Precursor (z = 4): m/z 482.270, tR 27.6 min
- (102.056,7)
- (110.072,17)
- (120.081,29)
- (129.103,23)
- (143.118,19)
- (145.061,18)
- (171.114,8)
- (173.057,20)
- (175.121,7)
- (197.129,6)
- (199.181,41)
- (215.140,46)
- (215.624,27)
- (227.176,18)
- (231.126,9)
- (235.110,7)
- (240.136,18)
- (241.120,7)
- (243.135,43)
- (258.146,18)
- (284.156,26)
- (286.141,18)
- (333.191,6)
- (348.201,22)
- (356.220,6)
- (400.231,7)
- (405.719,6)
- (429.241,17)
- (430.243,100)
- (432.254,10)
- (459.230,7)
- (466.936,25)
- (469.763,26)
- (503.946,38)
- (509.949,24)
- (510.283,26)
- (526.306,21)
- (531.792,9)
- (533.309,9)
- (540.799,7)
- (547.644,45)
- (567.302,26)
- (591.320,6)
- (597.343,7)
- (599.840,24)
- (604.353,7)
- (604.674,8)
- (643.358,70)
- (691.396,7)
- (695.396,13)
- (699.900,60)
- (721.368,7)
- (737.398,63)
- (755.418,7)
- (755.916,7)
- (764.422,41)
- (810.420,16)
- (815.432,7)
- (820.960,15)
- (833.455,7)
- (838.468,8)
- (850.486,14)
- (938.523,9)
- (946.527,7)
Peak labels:
- 175.12: y1
- 333.19: y3
- 430.24: y4
- 215.62: y4 2+
- 567.30: y5
- 284.16: y5 2+
- 695.40: y6
- 348.20: y6 2+
- 810.42: y7
- 405.72: y7 2+
- 938.52: y8
- 469.76: y8 2+
- 526.31: y9 2+
- 599.84: y10 2+
- 400.23: y10 3+
- 643.36: y11 2+
- 429.24: y11 3+
- 699.90: y12 2+
- 466.94: y12 3+
- 764.42: y13 2+
- 509.95: y13 3+
- 820.96: y14 2+
- 547.64: y14 3+
- 604.35: y16 3+
- 173.06: b2
- 286.14: b3
- 591.32: y10-NH3 2+
- 691.40: y12-NH3 2+
- 755.42: y13-H2O 2+
- 755.92: y13-NH3 2+
- 145.06: a2
- 258.15: a3
- 143.12: GL-CO internal
- 171.11: GL internal
- 199.18: LL-CO internal
- 215.14: LE-CO internal
- 227.18: LL internal
- 235.11: SF internal
- 243.14: LE internal
- 356.22: LLE internal
- 102.06: imm. E
- 110.07: imm. H
- 120.08: imm. F
- 510.28: y13 3+ 13C
Candidate peptides:
- N[Deamidated]GLLELSFLKDKHPSAR, 95%
PTMs: deamidation on N1
Formula: C86H140N24O26
Intensity explained: 79%
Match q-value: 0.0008
Measured neutral mass: 1925.051 Da

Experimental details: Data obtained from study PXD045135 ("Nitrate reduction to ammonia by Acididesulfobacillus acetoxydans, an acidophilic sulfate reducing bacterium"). This sample is of Acididesulfobacillus acetoxydans origin. Sample conditions: strain: DSM 29876; material: cells; medium: anoxic basal medium with glycerol and yeast extract; time: mid-exponential phase; treatment: sulfate as electron acceptor (20 mM sulfate). Proteins were subjected to digestion with trypsin. Fragmentation by HCD; spectra measured on Orbitrap Exploris 480.